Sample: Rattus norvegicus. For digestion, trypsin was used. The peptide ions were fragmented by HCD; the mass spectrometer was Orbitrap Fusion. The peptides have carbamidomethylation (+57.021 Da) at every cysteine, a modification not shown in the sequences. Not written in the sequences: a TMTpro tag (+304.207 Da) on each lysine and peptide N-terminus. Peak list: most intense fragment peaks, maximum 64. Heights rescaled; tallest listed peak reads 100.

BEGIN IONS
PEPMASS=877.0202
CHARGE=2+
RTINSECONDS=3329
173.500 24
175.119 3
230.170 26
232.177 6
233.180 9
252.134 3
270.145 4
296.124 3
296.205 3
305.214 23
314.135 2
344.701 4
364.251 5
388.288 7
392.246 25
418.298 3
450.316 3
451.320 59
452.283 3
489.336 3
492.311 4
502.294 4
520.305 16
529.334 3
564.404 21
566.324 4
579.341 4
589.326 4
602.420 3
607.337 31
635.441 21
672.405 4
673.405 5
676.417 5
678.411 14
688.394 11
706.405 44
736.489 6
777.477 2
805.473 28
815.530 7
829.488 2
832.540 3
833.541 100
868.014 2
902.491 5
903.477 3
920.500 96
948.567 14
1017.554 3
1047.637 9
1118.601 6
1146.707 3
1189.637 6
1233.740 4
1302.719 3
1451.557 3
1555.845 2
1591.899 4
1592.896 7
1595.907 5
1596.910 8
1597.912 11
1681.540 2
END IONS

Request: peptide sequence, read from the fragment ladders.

The precursor is at m/z 877.0202, its charge is 2+, and its neutral mass is 1752.026 Da.

The y series is read from the C-terminus and starts from water plus a proton (19.018):
y1 451.320: +432.302 = K(+304.21)
y2 564.404: +113.084 = L/I
y3 635.441: +71.037 = A
y4 736.489: +101.048 = T
y5 833.541: +97.052 = P
y6 948.567: +115.026 = D
y7 1047.637: +99.070 = V
y8 1146.707: +99.070 = V
y9 1233.740: +87.033 = S
Subtracting the last y ion from MH+: 519.29 = possibly N + T, or Q + S, after taking off the terminal +304.21 (order not shown)

Series: b; read from: N-terminus; start: a proton (1.007):
b1 392.246: +391.239 = S with the terminal +304.21
b2 520.305: +128.059 = Q
b3 607.337: +87.032 = S
b4 706.405: +99.068 = V
b5 805.473: +99.068 = V
b6 920.500: +115.027 = D
b7 1017.554: +97.054 = P
b8 1118.601: +101.047 = T
b9 1189.637: +71.036 = A
b10 1302.719: +113.082 = L/I
Taking water and the last b ion from MH+ leaves 432.30 = K(+304.21)

We match the spectrum to SQSVVDPTALK, calculated mass 1752.028 Da. Note that the steps do not separate L from I.

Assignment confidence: 99%
Ion assignments:
451.320 → y1
564.404 → y2
635.441 → y3
736.489 → y4
833.541 → y5
948.567 → y6
1047.637 → y7
1146.707 → y8
1233.740 → y9
392.246 → b1
520.305 → b2
607.337 → b3
706.405 → b4
805.473 → b5
920.500 → b6
1017.554 → b7
1118.601 → b8
1189.637 → b9
1302.719 → b10
815.530 → y5-H2O
502.294 → b2-H2O
589.326 → b3-H2O
688.394 → b4-H2O
902.491 → b6-H2O
903.477 → b6-NH3
364.251 → a1
492.311 → a2
579.341 → a3
678.411 → a4
777.477 → a5
868.014 → precursor-H2O(2+)
252.134 → int PTA-H2O
270.145 → int PTA
296.124 → int DPT-H2O
314.135 → int DPT
305.214 → whole tag